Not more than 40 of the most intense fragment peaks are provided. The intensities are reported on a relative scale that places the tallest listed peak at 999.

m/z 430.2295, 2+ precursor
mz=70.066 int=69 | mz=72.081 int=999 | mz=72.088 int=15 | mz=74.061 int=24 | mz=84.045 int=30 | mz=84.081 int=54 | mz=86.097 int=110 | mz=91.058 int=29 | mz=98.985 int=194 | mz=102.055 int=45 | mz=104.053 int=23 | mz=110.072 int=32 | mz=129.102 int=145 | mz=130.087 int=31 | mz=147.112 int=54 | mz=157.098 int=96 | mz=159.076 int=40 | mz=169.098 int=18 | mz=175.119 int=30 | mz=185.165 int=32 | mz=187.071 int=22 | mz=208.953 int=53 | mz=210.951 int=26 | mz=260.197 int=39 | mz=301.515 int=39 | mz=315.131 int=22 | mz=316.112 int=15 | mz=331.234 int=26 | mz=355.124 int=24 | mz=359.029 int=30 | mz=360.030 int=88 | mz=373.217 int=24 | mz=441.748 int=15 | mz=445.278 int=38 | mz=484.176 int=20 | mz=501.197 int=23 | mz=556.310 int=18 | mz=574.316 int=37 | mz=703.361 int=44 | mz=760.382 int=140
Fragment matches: 147.112 [y1 +K] | 260.197 [y2 +L] | 331.234 [y3 +A] | 445.278 [y4 +N] | 574.316 [y5 +E] | 703.361 [y6 +E] | 760.382 [y7 +G] | 157.098 [b2 +VG] | 130.087 [y1-17] | 556.310 [y5-18] | 129.102 [a2] | 159.076 [GE-28 internal] | 187.071 [GE internal] | 315.131 [ENA internal] | 316.112 [GEE internal] | 72.081 [imm V] | 84.045 [imm E-18] | 84.081 [imm K-17] | 86.097 [imm L/I] | 102.055 [imm E]
Proposed sequence: VGEENALK - secure, 99%
PTMs: none | Formula: C36H62N10O14 | Error: -0.3 ppm | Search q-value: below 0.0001 | Protein match: Cob(I)yrinic acid a,c-diamide adenosyltransferase (cobO, A0ABY6I384) | Species: Streptomyces peucetius | Neutral mass: 858.444 Da | Residues the ladder does not order: none

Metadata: Sample: Streptomyces peucetius subsp. caesius. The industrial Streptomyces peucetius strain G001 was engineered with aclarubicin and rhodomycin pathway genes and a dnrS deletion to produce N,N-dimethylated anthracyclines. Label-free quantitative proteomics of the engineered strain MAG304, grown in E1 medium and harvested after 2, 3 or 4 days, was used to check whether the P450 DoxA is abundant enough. Biomass lysed in SDS buffer, chloroform-methanol precipitation, RapiGest, DTT/iodoacetamide, trypsin digestion, StageTip C18 desalting; nanoLC (HSS T3 C18) on Q Exactive HF, positive DDA, MaxQuant LFQ. The digestion used trypsin. Tandem mass spectra were obtained on Q Exactive HF by means of HCD fragmentation.